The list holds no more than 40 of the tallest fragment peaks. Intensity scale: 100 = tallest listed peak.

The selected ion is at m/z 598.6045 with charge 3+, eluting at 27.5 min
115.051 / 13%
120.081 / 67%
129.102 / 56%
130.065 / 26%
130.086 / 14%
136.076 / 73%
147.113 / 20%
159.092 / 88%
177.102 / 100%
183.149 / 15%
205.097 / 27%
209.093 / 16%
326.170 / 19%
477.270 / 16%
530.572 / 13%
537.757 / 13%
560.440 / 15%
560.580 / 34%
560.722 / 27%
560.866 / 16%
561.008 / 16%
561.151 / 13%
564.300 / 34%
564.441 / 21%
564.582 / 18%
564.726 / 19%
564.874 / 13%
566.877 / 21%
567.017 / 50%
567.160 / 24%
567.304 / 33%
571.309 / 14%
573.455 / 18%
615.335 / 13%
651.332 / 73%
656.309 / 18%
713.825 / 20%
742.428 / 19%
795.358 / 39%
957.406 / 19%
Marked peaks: [(177.102, "a2+"), (159.092, "W immonium"), (136.076, "Y immonium"), (651.332, "y6+"), (120.081, "F immonium"), (129.102, "y1-H2O+"), (795.358, "y14++"), (564.300, "y5+"), (205.097, "b2+"), (147.113, "y1+"), (713.825, "y13++"), (326.170, "y6++"), (957.406, "b9+"), (656.309, "y12++"), (477.270, "y4+"), (130.086, "y1-NH3+"), (530.572, "y14+++")]
Best candidate: GFYDKDSSGWSSSKDK, 99%
Mods: none | Mass error: +0.7 ppm | Matched intensity: 60% | From protein: ATP-dependent RNA helicase DDX3X (DDX3X, O00571) | Species: Homo sapiens | Measured neutral mass: 1792.792 Da

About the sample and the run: Species: Homo sapiens. Sample conditions: strain: HEK293T; medium: DMEM with 10% fetal calf serum and 2 mM glutamine; method: Q Exactive, HCD, label-free. Proteins were subjected to digestion with trypsin. The technique used to fragment the peptides was HCD.